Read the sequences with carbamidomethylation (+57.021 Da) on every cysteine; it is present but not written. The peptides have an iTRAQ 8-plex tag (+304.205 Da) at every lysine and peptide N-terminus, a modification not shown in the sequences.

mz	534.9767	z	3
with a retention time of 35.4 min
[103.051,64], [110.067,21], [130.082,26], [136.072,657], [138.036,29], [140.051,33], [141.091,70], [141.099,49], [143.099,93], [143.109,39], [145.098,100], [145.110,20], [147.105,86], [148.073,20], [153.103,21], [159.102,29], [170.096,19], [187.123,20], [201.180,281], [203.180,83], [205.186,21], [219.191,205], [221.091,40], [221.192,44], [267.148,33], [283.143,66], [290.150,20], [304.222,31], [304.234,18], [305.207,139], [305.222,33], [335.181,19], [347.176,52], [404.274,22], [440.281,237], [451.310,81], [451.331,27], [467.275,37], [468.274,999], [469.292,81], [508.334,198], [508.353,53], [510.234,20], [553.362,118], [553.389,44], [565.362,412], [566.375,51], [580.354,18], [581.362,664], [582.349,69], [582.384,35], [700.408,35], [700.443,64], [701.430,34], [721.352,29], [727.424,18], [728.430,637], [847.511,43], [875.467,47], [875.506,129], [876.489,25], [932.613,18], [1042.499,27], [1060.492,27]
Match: YIFFYGGK, confident, 99%
Monoisotopic mass: 1601.9067 Da
Precursor mass error: +1.0 ppm
Intensity explained: 53%
Backbone bonds with an ion: 7 of 7
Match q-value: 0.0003
Observed mass: 1601.908 Da
Assignments:
221.091 → internal-YG
440.281 → a(1)
451.310 → y(1)
468.274 → b(1)
508.334 → y(2)
553.362 → a(2)
565.362 → y(3)
581.362 → b(2)
700.443 → a(3)
728.430 → b(3)
875.506 → b(4)

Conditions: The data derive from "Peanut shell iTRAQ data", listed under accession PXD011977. The sample under study is from Arachis hypogaea. Conditions of this sample: run type: fraction series; material: shell; extract: high-pH reversed-phase peptide fraction; itraq channels: mixed treatment conditions. Cleaved with trypsin. Mass spectrometer: TripleTOF 5600.